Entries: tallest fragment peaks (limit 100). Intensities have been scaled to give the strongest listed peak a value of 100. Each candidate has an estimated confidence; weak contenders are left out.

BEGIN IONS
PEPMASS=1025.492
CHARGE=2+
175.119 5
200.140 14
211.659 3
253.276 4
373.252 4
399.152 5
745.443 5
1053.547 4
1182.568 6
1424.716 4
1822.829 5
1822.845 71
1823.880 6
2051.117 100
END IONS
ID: NLPGEDELEEEFNVFLR, 90%
Mods: none
Chemical formula: C91H136N22O32
Calculated monoisotopic mass: 2048.9691 Da
Backbone bonds with an ion: 5 of 16
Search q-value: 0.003
Organism: Nematostella vectensis
Precursor neutral mass: 2048.969 Da
Order taken from the database: N1-L2, P3-D6, E7-L8, E10-L16
Annotation:
175.119 → y1
1053.547 → y8
1182.568 → y9
1424.716 → y11
1822.845 → y15
200.140 → a2
399.152 → int(PGED)

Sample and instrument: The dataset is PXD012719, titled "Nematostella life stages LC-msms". The sample is from Nematostella vectensis. The protease here was trypsin. Mass spectrometer used: Q Exactive. The software merged each recognised isotope cluster into one peak at charge 1.